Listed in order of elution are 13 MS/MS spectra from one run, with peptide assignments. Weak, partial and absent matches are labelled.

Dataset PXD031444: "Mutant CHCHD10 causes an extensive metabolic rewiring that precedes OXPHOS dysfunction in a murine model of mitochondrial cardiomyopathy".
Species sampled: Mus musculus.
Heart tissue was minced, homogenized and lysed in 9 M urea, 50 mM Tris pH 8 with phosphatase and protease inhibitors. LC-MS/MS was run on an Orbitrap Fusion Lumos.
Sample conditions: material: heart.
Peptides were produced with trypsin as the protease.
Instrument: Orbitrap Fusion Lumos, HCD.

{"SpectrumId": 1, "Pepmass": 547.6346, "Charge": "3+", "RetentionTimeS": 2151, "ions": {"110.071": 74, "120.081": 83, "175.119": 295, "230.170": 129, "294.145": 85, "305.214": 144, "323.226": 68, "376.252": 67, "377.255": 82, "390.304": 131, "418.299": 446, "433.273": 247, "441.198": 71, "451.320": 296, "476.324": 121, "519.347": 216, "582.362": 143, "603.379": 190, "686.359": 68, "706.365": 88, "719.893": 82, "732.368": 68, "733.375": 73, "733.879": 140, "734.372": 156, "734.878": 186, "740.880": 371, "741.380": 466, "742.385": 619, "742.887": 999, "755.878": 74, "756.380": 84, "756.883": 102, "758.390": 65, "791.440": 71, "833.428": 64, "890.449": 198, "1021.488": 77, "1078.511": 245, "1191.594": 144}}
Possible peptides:
* [TMTpro]-QIGMGFRPSSTR (highly likely)
Modified residues: a TMTpro tag on the N-terminus
Formula: C64[13C]7H118N20[15N]2O20S
Calculated monoisotopic mass: 1639.8789 Da
Precursor error: +1.9 ppm
Backbone bonds with an ion: 4 of 11
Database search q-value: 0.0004
Species: Mus musculus
Peak labels:
120.081	F immonium
175.119	y1
305.214	cleaved tag
433.273	b1
603.379	b3
686.359	y6-17
791.440	b5
833.428	y7-17
890.449	y8-17
1021.488	y9-17
1078.511	y10-17
1191.594	y11-17

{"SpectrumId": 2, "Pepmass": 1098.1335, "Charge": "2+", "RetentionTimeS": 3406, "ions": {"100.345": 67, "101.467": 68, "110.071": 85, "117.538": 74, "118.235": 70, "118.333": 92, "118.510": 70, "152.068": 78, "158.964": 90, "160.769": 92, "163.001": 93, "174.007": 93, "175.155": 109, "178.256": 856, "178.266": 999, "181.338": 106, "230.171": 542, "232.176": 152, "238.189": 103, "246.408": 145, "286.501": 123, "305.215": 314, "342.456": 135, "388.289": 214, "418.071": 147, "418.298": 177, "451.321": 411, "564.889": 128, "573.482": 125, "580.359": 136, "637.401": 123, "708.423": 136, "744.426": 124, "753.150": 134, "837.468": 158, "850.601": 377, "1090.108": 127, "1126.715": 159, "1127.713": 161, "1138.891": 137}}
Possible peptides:
* [TMTpro]-LK[TMTpro]FEMTEQEK[TMTpro] (almost certain)
Modified residues: a TMTpro tag on the N-terminus, a TMTpro tag on K2 and a TMTpro tag on K10
Formula: C80[13C]21H166N16[15N]6O28S
Calculated monoisotopic mass: 2194.2489 Da
Precursor error: +1.6 ppm
Backbone bonds with an ion: 7 of 9
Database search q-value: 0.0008
Species: Mus musculus
Peak labels:
305.215	cleaved tag
418.298	b1
451.321	y1
580.359	y2
708.423	y3
744.426	b7^2+
837.468	y4
850.601	b2
1126.715	b4
1127.713	b4 iso1

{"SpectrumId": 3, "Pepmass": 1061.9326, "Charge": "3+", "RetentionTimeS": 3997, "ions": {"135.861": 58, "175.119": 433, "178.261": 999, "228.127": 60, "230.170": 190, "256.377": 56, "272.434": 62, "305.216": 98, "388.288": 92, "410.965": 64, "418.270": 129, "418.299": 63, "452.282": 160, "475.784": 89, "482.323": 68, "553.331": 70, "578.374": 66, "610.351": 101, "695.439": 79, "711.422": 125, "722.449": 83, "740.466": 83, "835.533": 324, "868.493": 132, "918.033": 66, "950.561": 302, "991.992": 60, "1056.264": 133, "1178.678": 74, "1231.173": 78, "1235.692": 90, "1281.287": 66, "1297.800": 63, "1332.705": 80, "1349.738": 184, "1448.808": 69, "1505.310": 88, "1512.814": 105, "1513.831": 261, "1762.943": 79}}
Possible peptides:
* [TMTpro]-FTGIK[TMTpro]HEWQVNGLDDIK[TMTpro]DR (almost certain)
Modified residues: a TMTpro tag on the N-terminus, a TMTpro tag on K5 and a TMTpro tag on K17
Formula: C125[13C]21H230N32[15N]6O40
Calculated monoisotopic mass: 3182.7658 Da
Precursor error: +3.2 ppm
Backbone bonds with an ion: 14 of 18
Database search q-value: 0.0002
Species: Mus musculus
Peak labels:
175.119	y1
305.216	cleaved tag
418.270	y4^2+
452.282	b1
475.784	y5^2+
553.331	b2
578.374	b5^2+
610.351	b3
711.422	b7^2+
722.449	y3
835.533	y4
868.493	b9^2+
918.033	b10^2+
950.561	y5
1056.264	parent-17^3+
1178.678	y7
1231.173	y15^2+
1235.692	y8
1332.705	y9-17
1349.738	y9
1448.808	y10
1762.943	y12

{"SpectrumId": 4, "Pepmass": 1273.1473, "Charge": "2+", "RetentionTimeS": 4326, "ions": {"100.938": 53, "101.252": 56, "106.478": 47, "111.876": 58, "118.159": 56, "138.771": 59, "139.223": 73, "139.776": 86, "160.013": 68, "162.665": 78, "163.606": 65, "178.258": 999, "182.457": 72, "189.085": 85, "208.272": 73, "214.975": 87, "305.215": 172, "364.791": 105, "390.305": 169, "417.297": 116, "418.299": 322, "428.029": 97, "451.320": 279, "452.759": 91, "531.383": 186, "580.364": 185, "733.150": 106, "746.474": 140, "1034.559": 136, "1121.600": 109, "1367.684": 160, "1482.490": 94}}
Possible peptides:
* [TMTpro]-LLSQQC[Carbamidomethyl]SYM[Oxidation]GGC[Carbamidomethyl]FLEK[TMTpro] (highly likely)
Modified residues: a TMTpro tag on the N-terminus, carbamidomethylation on C6, oxidation on M9, carbamidomethylation on C12 and a TMTpro tag on K16
Formula: C98[13C]14H179N23[15N]4O33S3
Calculated monoisotopic mass: 2544.2672 Da
Precursor error: +5.1 ppm
Backbone bonds with an ion: 7 of 15
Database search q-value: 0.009
Species: Mus musculus
Peak labels:
305.215	cleaved tag
390.305	a1
418.299	b1
451.320	y1
531.383	b2
580.364	y2
746.474	b4
1034.559	b6
1121.600	b7

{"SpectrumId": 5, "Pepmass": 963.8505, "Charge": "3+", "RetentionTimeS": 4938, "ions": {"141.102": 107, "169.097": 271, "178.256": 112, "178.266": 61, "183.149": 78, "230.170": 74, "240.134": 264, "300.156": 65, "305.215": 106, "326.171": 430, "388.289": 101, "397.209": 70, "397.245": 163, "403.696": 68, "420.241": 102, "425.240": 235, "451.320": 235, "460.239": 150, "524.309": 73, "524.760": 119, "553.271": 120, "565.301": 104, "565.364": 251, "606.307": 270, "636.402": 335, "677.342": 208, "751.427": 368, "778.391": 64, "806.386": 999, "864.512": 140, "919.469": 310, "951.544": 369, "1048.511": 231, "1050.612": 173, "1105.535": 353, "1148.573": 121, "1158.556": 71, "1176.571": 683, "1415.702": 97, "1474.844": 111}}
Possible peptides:
* [TMTpro]-DADAEIEGAPAAPLDVVSLDANK[TMTpro] (almost certain)
Modified residues: a TMTpro tag on the N-terminus and a TMTpro tag on K23
Formula: C113[13C]14H207N27[15N]4O44
Calculated monoisotopic mass: 2888.5264 Da
Precursor error: +1.1 ppm
Backbone bonds with an ion: 16 of 22
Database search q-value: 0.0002
Species: Mus musculus
Peak labels:
141.102	int AP-28
169.097	int AP
240.134	int APA
300.156	int IEG
305.215	cleaved tag
326.171	int PLD
397.209	int APLD
420.241	b1
425.240	int PLDV
451.320	y1
524.309	int PLDVV
565.301	int PAAPLD
565.364	y2
606.307	b3
636.402	y3
677.342	b4
751.427	y4
778.391	a5
806.386	b5
864.512	y5
919.469	b6
951.544	y6
1048.511	b7
1050.612	y7
1105.535	b8
1148.573	a9
1158.556	b9-18
1176.571	b9
1415.702	b12
1474.844	y11

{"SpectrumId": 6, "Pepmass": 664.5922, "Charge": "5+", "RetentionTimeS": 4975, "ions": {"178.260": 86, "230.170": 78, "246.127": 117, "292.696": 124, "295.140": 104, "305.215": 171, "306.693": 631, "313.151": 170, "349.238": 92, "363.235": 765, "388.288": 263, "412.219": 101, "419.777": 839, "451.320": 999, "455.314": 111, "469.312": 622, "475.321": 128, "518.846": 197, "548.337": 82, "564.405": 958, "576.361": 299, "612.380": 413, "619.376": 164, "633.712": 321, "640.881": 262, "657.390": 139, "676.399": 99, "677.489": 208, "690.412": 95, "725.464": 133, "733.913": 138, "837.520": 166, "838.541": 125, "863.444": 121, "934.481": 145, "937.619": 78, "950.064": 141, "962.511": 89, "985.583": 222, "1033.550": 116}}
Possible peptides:
* [TMTpro]-LGHILVVDEADK[TMTpro]APTNVTC[Carbamidomethyl]ILK[TMTpro] (almost certain)
Modified residues: a TMTpro tag on the N-terminus, a TMTpro tag on K12, carbamidomethylation on C19 and a TMTpro tag on K22
Formula: C130[13C]21H255N31[15N]6O42S
Calculated monoisotopic mass: 3317.9203 Da
Precursor error: +1.3 ppm
Backbone bonds with an ion: 16 of 21
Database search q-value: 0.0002
Species: Mus musculus
Peak labels:
295.140	int PTN-18
305.215	cleaved tag
306.693	b3^2+
313.151	int PTN
363.235	b4^2+
412.219	int PTNV
419.777	b5^2+
451.320	y1
469.312	b6^2+
475.321	b2
518.846	b7^2+
548.337	int DK[TMTpro]
564.405	y2
576.361	b8^2+
612.380	b3
619.376	int ADK[TMTpro]
633.712	b12^3+
640.881	b9^2+
657.390	b13^3+
676.399	b10^2+
677.489	y3
690.412	int ADK[TMTpro]A
725.464	b4
733.913	b11^2+
837.520	y4
838.541	b5
937.619	b6
950.064	b12^2+
985.583	b13^2+

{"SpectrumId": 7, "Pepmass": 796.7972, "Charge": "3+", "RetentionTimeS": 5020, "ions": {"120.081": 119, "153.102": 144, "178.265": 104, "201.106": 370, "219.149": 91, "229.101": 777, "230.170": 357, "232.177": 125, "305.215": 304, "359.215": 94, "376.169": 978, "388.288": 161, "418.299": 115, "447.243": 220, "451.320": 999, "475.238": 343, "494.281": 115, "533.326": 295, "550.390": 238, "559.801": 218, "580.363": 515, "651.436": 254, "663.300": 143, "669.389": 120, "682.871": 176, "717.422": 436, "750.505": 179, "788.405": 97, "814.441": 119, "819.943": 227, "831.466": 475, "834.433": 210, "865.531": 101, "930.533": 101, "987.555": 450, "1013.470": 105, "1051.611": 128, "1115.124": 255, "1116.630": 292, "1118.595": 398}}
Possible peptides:
* [TMTpro]-LDWDK[TMTpro]AWDVTVK[TMTpro] (almost certain)
Modified residues: a TMTpro tag on the N-terminus, a TMTpro tag on K5 and a TMTpro tag on K12
Formula: C93[13C]21H177N19[15N]6O29
Calculated monoisotopic mass: 2387.3671 Da
Precursor error: +1.1 ppm
Backbone bonds with an ion: 9 of 11
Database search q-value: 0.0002
Species: Mus musculus
Peak labels:
305.215	cleaved tag
418.299	b1
451.320	y1
533.326	b2
550.390	y2
651.436	y3
669.389	b6^2+
750.505	y4
819.943	b8^2+
834.433	b4
865.531	y5
1051.611	y6

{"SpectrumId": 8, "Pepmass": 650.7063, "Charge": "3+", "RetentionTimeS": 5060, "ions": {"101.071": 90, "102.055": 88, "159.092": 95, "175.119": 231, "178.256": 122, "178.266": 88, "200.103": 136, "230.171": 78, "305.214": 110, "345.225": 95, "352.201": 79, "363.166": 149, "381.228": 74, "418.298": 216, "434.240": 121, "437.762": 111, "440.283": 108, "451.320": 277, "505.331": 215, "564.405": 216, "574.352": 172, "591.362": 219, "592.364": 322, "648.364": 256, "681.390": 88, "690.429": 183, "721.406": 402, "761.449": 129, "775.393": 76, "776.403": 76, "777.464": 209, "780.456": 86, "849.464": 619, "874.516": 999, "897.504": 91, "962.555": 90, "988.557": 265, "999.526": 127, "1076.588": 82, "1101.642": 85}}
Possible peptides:
* [TMTpro]-LSSEQLNPSVFVGLR (almost certain)
Modified residues: a TMTpro tag on the N-terminus
Formula: C81[13C]7H145N21[15N]2O26
Calculated monoisotopic mass: 1949.0907 Da
Precursor error: +3.3 ppm
Backbone bonds with an ion: 12 of 14
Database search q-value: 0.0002
Species: Mus musculus
Peak labels:
101.071	Q immonium
102.055	E immonium
175.119	y1
305.214	cleaved tag
345.225	y3
418.298	b1
437.762	y8^2+
505.331	b2
574.352	b3-18
591.362	y5
592.364	b3
690.429	y6
721.406	b4
777.464	y7
849.464	b5
874.516	y8
962.555	b6
988.557	y9
1076.588	b7
1101.642	y10

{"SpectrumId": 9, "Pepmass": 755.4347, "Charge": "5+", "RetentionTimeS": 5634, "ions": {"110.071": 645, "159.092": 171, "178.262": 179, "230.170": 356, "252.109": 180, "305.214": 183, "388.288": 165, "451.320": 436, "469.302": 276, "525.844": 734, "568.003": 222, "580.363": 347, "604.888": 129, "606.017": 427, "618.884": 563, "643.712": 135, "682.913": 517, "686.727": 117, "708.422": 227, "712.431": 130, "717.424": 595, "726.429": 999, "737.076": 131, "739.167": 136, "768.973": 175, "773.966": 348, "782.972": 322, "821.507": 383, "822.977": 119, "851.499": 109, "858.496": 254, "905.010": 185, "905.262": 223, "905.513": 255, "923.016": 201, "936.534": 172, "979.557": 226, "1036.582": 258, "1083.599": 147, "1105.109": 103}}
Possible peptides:
* [TMTpro]-AK[TMTpro]ELWQSIHNLEAEK[TMTpro]FDLQEK[TMTpro] (almost certain)
Modified residues: a TMTpro tag on the N-terminus, a TMTpro tag on K2, a TMTpro tag on K15 and a TMTpro tag on K21
Formula: C147[13C]28H278N34[15N]8O48
Calculated monoisotopic mass: 3772.1306 Da
Precursor error: +1.7 ppm
Backbone bonds with an ion: 17 of 20
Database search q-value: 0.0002
Species: Mus musculus
Peak labels:
110.071	H immonium
159.092	W immonium
252.109	int HN
305.214	cleaved tag
451.320	y1
469.302	b3^2+
525.844	b4^2+
568.003	b9^3+
580.363	y2
606.017	b10^3+
618.884	b5^2+
643.712	b11^3+
682.913	b6^2+
686.727	b12^3+
708.422	y3
717.424	b7-18^2+
726.429	b7^2+
737.076	y13^3+
773.966	b8-18^2+
782.972	b8^2+
821.507	y4
822.977	y8^2+
851.499	b9^2+
858.496	y9^2+
923.016	y10^2+
936.534	y5
979.557	y11^2+
1036.582	y12^2+
1083.599	y6
1105.109	y13^2+

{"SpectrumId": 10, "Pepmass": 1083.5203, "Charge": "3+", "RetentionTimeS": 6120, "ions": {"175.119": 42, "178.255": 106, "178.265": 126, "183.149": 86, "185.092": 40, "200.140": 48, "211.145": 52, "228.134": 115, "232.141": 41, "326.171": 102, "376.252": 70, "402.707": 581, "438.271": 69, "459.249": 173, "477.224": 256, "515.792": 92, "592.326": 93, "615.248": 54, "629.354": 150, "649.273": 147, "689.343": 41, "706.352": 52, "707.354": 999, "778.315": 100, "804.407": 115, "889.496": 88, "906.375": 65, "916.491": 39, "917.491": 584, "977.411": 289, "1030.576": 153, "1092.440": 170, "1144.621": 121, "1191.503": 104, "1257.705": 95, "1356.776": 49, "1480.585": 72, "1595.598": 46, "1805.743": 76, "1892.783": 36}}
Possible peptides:
* [TMTpro]-ASEDPLLNLVSPLDC[Carbamidomethyl]EVDAQEGDNMGR (almost certain)
Modified residues: a TMTpro tag on the N-terminus and carbamidomethylation on C15
Formula: C128[13C]7H219N35[15N]2O51S2
Calculated monoisotopic mass: 3247.5298 Da
Precursor error: +2.9 ppm
Backbone bonds with an ion: 21 of 26
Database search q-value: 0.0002
Species: Mus musculus
Peak labels:
175.119	y1
183.149	int PL-28
185.092	int SP
200.140	int LN-28
211.145	int PL
228.134	int LN
232.141	y2
326.171	int DPL
376.252	b1
438.271	int PLLN
477.224	y4
592.326	b3
615.248	int PLDC[Carbamidomethyl]E
649.273	y6
689.343	b4-18
707.354	b4
778.315	y7
804.407	b5
889.496	a6
906.375	y8
917.491	b6
977.411	y9
1030.576	b7
1092.440	y10
1144.621	b8
1191.503	y11
1257.705	b9
1356.776	b10
1480.585	y13
1595.598	y14
1805.743	y16
1892.783	y17

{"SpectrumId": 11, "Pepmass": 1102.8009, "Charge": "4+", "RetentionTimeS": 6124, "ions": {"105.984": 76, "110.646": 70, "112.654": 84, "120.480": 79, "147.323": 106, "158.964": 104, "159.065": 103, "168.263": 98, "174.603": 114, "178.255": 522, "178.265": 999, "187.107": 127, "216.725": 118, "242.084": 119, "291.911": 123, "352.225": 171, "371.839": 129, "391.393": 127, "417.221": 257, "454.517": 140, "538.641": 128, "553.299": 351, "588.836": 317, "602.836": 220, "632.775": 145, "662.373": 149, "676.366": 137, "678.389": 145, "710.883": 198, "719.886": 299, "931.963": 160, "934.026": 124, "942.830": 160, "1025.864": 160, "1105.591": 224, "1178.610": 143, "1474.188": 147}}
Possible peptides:
* [TMTpro]-RIEGGSSNVFSM[Oxidation]FEQTQIQEFK[TMTpro]EAFTIM[Oxidation]DQNR (about even)
Peak labels:
352.225	b3^2+
417.221	y3
553.299	b8^2+
602.836	b9^2+
676.366	b10^2+
710.883	b11-18^2+
719.886	b11^2+
1105.591	b8

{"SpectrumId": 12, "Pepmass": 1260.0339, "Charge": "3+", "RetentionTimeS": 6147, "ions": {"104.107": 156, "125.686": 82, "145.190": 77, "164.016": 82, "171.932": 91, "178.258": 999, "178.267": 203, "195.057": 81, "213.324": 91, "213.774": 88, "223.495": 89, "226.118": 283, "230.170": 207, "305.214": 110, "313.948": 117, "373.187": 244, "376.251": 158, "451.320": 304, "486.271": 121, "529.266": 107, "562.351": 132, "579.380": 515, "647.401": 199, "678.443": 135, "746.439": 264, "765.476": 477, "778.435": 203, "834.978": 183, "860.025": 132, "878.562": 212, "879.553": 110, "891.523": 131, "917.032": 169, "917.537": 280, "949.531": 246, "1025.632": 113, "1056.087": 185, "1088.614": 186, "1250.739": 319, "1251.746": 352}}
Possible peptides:
* [TMTpro]-AGLSLK[TMTpro]DM[Oxidation]DLIDVNEAFAPQFLSVQK[TMTpro] (highly likely)
Modified residues: a TMTpro tag on the N-terminus, a TMTpro tag on K6, oxidation on M8 and a TMTpro tag on K26
Formula: C152[13C]21H280N34[15N]6O50S
Calculated monoisotopic mass: 3777.0844 Da
Precursor error: -1.2 ppm
Backbone bonds with an ion: 12 of 25
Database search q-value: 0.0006
Species: Mus musculus
Peak labels:
305.214	cleaved tag
373.187	int PQF
376.251	b1
451.320	y1
486.271	int PQFL
562.351	y2-17
579.380	y2
647.401	b7^2+
678.443	y3
765.476	y4
778.435	b9^2+
834.978	b10^2+
878.562	y5
891.523	b11^2+
1025.632	y6
1250.739	y8
1251.746	y8 iso1

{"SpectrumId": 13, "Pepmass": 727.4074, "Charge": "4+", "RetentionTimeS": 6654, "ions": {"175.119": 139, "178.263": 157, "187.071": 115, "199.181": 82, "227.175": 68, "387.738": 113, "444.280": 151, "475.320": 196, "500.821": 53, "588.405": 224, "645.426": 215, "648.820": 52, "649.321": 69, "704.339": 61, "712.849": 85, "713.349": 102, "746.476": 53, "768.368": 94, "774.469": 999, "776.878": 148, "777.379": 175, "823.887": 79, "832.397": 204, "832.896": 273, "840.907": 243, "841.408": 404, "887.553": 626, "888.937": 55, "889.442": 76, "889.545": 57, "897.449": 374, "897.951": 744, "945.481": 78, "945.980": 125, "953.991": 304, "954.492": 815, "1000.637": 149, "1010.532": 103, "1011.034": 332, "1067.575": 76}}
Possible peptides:
* [TMTpro]-GLLGELILLQQQIQEHEEEARR (almost certain)
Modified residues: a TMTpro tag on the N-terminus
Formula: C120[13C]7H213N35[15N]2O40
Calculated monoisotopic mass: 2905.5946 Da
Precursor error: +2.0 ppm
Backbone bonds with an ion: 12 of 21
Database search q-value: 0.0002
Species: Mus musculus
Peak labels:
175.119	y1
187.071	int GE
199.181	int LL-28
227.175	int LL
475.320	b2
588.405	b3
645.426	b4
648.820	y10^2+
649.321	y10^2+ iso1
704.339	y11-17^2+
712.849	y11^2+
713.349	y11^2+ iso1
746.476	a5
768.368	y12-17^2+
774.469	b5
776.878	y12^2+
777.379	y12^2+ iso1
832.397	y13-17^2+
832.896	y13-17^2+ iso1
840.907	y13^2+
841.408	y13^2+ iso1
887.553	b6
888.937	y14-17^2+
889.442	y14-17^2+ iso1
897.449	y14^2+
897.951	y14^2+ iso1
945.481	y15-17^2+
945.980	y15-17^2+ iso1
953.991	y15^2+
1000.637	b7
1010.532	y16^2+